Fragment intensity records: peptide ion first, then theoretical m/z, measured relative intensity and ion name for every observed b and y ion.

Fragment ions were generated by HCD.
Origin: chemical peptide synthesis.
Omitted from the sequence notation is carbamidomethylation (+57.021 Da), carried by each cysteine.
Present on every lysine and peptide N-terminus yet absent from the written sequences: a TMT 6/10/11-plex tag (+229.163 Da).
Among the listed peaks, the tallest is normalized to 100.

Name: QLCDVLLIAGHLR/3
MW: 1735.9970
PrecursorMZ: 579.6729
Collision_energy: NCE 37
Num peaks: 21
175.119 12 y1
213.135 2 y3++
241.645 3 y4++
277.164 6 y5++
288.203 4 y2
333.706 4 y6++
358.229 16 b1
390.248 2 y7++
425.262 4 y3
471.313 19 b2
482.283 31 y4
553.320 68 y5
631.344 8 b3
666.405 64 y6
746.370 100 b4
779.489 48 y7
845.439 68 b5
892.573 18 y8
958.523 43 b6
991.641 1 y9
1071.607 12 b7

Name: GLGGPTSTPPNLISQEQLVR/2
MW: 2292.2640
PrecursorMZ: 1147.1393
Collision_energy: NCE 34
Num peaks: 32
175.119 20 y1
274.187 4 y2
287.192 18 b1
387.271 4 y3
400.276 28 b2
457.297 23 b3
514.319 30 b4
515.330 20 y4
611.371 2 b5
644.373 4 y5
697.394 17 y12++
712.419 18 b6
772.431 6 y6
799.451 35 b7
859.463 21 y7
890.484 2 y16++
900.499 85 b8
972.547 9 y8
1085.631 6 y9
1199.674 3 y10
1208.647 5 b11
1296.727 12 y11
1321.731 7 b12
1393.780 100 y12
1434.815 8 b13
1494.828 12 y13
1521.847 2 b14
1581.859 6 y14
1682.907 2 y15
1779.960 4 y16
1836.981 2 y17
1894.003 4 y18

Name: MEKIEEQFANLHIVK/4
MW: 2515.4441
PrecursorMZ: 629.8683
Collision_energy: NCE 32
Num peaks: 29
361.211 1 b1
363.247 39 y4++
376.276 26 y1
419.789 6 y5++
424.259 3 b3++
475.344 99 y2
476.811 4 y6++
480.801 6 b4++
490.253 1 b2
512.329 1 y7++
545.323 9 b5++
588.428 76 y3
609.844 11 b6++
643.682 63 b12+++
649.893 1 y9++
673.873 35 b7++
676.407 2 y13+++
681.376 24 b13+++
714.414 8 y10++
719.421 1 y14+++
725.487 26 y4
747.407 23 b8++
778.935 2 y11++
782.926 32 b9++
838.571 2 y5
839.947 100 b10++
896.489 71 b11++
952.614 2 y6
965.019 3 b12++

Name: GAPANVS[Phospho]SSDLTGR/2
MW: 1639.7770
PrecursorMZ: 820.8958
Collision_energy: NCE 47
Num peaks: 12
175.119 42 y1
232.140 14 y2
287.192 100 b1
333.188 14 y3
358.229 73 b2
446.272 68 y4
455.282 10 b3
526.319 27 b4
561.299 6 y5
640.362 38 b5
648.331 6 y6
735.363 5 y7